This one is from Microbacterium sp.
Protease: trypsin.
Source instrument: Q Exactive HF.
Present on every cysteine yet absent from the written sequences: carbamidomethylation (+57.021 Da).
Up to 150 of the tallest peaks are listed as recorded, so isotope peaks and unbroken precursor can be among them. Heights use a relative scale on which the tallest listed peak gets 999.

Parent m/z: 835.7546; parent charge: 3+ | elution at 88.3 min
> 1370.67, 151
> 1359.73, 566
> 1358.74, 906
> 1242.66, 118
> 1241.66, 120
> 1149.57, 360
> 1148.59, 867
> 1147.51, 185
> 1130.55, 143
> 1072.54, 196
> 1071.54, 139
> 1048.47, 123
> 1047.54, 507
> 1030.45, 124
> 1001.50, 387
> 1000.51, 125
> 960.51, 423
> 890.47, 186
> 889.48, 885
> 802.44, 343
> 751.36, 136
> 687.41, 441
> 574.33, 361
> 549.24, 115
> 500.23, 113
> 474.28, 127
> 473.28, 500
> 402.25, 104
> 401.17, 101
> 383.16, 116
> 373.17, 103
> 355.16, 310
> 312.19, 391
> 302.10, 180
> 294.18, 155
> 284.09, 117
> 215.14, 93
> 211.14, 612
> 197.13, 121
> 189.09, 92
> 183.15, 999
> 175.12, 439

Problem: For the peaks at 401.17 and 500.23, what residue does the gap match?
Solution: With a residue mass of 99.07, valine (V) matches the gap of 99.06.

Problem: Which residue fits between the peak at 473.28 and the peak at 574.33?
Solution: For a gap of 101.05, the match is threonine (T), with residue mass 101.05.

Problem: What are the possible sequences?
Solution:
1. EGDVVTEFNGVPITSASDLTAQVR, probability 99%

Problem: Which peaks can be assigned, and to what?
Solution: y1 175.12, internal PI-28 183.15, internal TS 189.09, internal VP 197.13, internal PI 211.14, internal IT 215.14, b3-18 284.09, internal PIT-18 294.18, b3 302.10, internal PIT 312.19, a4 373.17, b4-18 383.16, b4 401.17, y3 402.25, y4 473.28, y4 13C 474.28, b5 500.23, y5 574.33, y6 687.41, y7 802.44, y8 889.48, y9 960.51, b10-18 1030.45, y10 1047.54, b10 1048.47, b11 1147.51, y11 1148.59, y13 1358.74, y13 13C 1359.73